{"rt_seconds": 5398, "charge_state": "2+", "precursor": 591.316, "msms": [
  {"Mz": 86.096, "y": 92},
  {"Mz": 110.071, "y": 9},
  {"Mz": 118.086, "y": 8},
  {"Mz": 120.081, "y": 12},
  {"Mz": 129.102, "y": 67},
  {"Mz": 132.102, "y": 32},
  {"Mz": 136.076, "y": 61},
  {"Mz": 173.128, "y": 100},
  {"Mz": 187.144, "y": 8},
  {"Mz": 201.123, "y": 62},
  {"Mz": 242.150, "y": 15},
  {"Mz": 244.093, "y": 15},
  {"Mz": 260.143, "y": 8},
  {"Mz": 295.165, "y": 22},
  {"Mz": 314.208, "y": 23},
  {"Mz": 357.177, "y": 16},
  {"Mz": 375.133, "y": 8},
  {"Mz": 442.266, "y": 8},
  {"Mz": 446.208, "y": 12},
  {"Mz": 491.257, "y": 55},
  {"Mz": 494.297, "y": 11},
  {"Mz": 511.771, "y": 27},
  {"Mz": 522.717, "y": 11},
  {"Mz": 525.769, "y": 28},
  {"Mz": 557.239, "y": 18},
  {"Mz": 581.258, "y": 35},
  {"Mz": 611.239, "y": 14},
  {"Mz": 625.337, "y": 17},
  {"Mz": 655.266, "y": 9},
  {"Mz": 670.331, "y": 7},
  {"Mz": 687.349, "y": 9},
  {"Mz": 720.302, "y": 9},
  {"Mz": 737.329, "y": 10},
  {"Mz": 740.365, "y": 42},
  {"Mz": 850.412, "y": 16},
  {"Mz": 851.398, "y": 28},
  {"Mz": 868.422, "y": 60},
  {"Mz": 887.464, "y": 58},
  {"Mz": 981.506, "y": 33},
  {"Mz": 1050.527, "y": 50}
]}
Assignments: 132.102 y1 +L, 295.165 y2 +Y, 494.297 y4 +KA, 625.337 y5 +M, 740.365 y6 +D, 868.422 y7 +Q, 981.506 y8 +I, 491.257 y8++, 201.123 b2 +SL, 314.208 b3 +I, 442.266 b4 +Q, 887.464 b8, 1050.527 b9 +Y, 525.769 b9++, 850.412 y7-H2O, 851.398 y7-NH3, 173.128 a2, 242.150 internal-IQ, 244.093 internal-QD, 260.143 internal-MK, 357.177 internal-IQD, 375.133 internal-QDM, 446.208 internal-DMKA, 86.096 imm L/I, 136.076 imm Y
Proposed sequence: SLIQDMKAYL (0.99)
Mods: none; Calculated mass: 1180.6162 Da; Intensity explained: 78%; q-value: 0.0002; Source protein: Leucine-zipper-like transcriptional regulator 1 (LZTR1, Q8N653); Protein positions: 650-659; Species: Homo sapiens; Order taken from the database: S1-L2, K7-A8

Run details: The material is from Homo sapiens. No enzymatic digestion preceded the measurement of these peptides. The spectra come from Orbitrap Fusion, and fragmentation was by HCD.